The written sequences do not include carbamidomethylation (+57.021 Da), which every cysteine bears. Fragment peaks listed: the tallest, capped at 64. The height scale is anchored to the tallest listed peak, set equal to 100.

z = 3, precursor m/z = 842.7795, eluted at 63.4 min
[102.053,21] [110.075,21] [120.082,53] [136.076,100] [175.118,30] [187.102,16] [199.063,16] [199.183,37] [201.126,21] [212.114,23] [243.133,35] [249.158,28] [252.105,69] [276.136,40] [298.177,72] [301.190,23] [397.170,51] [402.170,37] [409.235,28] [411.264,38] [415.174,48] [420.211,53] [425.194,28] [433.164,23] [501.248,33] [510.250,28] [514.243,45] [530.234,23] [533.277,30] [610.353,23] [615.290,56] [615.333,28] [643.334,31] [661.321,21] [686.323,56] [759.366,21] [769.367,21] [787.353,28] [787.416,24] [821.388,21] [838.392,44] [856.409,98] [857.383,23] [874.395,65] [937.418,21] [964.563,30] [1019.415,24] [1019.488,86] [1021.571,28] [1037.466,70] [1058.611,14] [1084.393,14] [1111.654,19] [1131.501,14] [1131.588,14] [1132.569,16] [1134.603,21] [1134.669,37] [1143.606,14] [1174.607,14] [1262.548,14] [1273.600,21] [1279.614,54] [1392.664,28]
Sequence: HNYVTATSYLELIGSFQQLLTK
Conf.: 0.99
PTMs: none
Chemical formula: C116H180N28O35
Theoretical neutral mass: 2525.3166 Da
Precursor mass error: +0.0 ppm
Bond coverage: 11 of 21
Protein match: Dynein axonemal heavy chain 12 (DNAH12, G1SRT4)
Location: 2488-2509
Stretches of unproven order: H1-N2, T7-S8, L10-E11, S15-K22
Matched peaks:
imm(Y) 136.076
b8-H2O 856.409
b9 1037.466
b2 252.105
b8 874.395
b6 686.323
b5 615.290
b11 1279.614
imm(F) 120.082
b3 415.174
b4 514.243
int(FQ) 276.136
y10 1134.669
int(LE) 243.133
y8 964.563
y9 1021.571
b12 1392.664
b8-NH3 857.383
int(VT) 201.126
b7-H2O 769.367
b20-NH3 2+ 1131.588
b11-NH3 1262.548

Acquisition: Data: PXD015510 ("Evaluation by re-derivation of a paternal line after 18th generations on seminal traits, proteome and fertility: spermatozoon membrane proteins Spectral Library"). Taxonomy: Oryctolagus cuniculus cuniculus. The study asks whether 18 generations of selection for daily growth in a paternal rabbit line changed seminal traits, seminal plasma and sperm proteome, and fertility, comparing two groups re-derived from vitrified embryos. This dataset is the spectral library for spermatozoon membrane proteins, built from a pool of all membrane samples. Conditions of this sample: strain: paternal line R; material: spermatozoa. Enzyme: trypsin. Run on TripleTOF 5600.